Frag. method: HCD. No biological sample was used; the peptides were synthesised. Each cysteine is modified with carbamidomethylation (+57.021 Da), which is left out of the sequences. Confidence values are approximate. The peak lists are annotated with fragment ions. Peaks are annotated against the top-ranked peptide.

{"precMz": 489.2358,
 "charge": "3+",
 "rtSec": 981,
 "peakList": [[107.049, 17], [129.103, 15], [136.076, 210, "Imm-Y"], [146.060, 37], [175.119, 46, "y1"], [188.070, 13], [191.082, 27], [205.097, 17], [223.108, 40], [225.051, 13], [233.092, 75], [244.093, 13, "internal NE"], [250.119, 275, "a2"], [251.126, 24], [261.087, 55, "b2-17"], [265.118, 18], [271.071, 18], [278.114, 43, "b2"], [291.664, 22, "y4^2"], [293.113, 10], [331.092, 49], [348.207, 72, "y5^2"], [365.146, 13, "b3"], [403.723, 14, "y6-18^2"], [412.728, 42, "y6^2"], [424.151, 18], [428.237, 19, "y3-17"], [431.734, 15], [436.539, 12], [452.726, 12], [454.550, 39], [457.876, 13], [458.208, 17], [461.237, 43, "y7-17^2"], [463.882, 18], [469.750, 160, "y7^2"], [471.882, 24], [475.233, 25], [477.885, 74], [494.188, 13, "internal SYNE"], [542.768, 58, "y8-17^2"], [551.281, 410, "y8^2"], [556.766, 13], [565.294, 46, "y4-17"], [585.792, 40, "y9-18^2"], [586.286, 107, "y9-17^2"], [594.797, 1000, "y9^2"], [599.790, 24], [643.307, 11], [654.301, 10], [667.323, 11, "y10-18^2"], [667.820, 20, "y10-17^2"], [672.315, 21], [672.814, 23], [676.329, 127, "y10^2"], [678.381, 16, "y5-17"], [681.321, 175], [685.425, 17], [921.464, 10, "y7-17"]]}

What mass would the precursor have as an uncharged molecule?
Take the m/z, subtract 1.00728, multiply what remains by 3, and you get 1464.686 Da.

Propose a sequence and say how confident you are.
- NYSYNEIHNRR | confident

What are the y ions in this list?
y1, y4, y5, y6, y7, y8, y9 and y10.

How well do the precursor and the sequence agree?
Error -0.2 ppm vs. calculated m/z 489.2359.